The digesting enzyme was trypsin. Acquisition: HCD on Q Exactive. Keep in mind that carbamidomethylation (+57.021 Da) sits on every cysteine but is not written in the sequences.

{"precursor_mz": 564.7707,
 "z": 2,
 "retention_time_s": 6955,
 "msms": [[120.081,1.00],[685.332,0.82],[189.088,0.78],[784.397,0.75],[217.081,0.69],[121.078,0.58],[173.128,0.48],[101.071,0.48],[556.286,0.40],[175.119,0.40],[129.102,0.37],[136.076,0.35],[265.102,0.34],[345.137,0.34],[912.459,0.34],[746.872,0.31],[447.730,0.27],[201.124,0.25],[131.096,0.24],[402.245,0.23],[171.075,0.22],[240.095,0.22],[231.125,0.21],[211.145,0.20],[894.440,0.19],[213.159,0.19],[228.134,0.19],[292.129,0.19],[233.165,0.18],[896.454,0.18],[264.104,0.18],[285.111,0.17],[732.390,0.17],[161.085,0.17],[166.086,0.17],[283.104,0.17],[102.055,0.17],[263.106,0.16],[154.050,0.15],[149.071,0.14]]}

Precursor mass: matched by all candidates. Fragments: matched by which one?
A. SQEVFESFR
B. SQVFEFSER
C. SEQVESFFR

Answer: C
Matched b and y ion counts: 4 for A, 1 for B and 7 for C.

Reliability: very strong
Fragment matches: y1 at 175.119, y4 at 556.286, y5 at 685.332, y6 at 784.397, y7 at 912.459, b2 at 217.081, b3 at 345.137, y7-H2O at 894.440, y7-H2O++ at 447.730, a2 at 189.088, int. QV at 228.134, imm(Q) at 101.071, imm(E) at 102.055, imm(F) at 120.081